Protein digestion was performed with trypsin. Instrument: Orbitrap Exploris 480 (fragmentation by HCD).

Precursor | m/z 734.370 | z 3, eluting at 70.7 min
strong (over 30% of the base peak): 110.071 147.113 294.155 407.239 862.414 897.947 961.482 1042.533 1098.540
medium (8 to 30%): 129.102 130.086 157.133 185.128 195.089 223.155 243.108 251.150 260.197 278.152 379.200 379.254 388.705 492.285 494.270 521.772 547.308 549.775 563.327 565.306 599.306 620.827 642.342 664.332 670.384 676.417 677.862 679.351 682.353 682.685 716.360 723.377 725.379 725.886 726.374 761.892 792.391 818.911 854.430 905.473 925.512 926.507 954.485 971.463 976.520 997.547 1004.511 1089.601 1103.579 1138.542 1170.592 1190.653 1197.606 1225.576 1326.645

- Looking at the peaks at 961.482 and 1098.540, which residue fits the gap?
  Between the peaks lies a gap of 137.058, matching histidine (H), for which the residue mass is 137.059.

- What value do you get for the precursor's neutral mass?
  2200.088 Da, calculated as (m/z − 1.00728) × 3.

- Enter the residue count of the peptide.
  Peptide length = 21 residues.

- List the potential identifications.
  VGHISANPVEVHVEADASELK [0.90]

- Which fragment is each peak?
  imm(H) 110.071 | a2 129.102 | y1-NH3 130.086 | y1 147.113 | internal GH 195.089 | internal HI-CO 223.155 | internal HI 251.150 | y2 260.197 | b3 294.155 | b8^2+ 388.705 | b4 407.239 | b5 494.270 | y5 547.308 | y10^2+ 549.775 | b6 565.306 | y11^2+ 599.306 | b12^2+ 620.827 | b7 679.351 | b14-NH3^2+ 726.374 | y14^2+ 761.892 | y15^2+ 818.911 | y16^2+ 854.430 | y8 862.414 | y17^2+ 897.947 | y18^2+ 954.485 | y9 961.482 | b19^2+ 971.463 | b10 1004.511 | y20-H2O^2+ 1042.533 | y10 1098.540 | b11 1103.579 | y11 1197.606 | y12 1326.645
Probable co-eluting peptide: LALQHIQGDITMK, 2+, precursor 734.40. Ions: b2 185.128 | y2 278.152 | y3 379.200 | y4 492.285 | b5 563.327 | y6 664.332 | b6 676.417 | y7 792.391 | y8 905.473 | b9 976.520 | b10 1089.601 | y10 1170.592 | b11 1190.653